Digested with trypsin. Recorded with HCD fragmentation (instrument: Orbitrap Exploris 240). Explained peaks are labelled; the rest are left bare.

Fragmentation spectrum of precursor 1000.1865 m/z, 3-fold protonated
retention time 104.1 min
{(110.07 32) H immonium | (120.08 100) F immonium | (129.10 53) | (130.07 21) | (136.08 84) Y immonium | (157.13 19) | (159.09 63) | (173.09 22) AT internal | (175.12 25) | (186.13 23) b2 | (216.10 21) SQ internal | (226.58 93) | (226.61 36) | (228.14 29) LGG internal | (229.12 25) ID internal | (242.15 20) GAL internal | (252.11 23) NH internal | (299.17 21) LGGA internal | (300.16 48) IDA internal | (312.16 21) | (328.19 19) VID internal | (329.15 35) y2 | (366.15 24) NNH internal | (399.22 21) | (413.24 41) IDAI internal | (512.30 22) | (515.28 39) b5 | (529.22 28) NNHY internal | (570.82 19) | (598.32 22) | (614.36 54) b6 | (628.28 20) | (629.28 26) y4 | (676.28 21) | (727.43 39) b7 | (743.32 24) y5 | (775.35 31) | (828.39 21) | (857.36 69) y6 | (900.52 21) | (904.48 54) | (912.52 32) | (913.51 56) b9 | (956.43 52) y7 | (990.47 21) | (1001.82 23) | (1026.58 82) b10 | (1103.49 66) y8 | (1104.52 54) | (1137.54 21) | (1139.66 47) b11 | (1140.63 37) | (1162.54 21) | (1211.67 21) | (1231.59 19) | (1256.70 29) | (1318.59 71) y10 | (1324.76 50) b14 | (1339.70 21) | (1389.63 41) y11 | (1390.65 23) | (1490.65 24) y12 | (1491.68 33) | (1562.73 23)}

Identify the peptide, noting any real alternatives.
1. GKDTIVIDAILGGALATASQFVNNHYFY: 0.99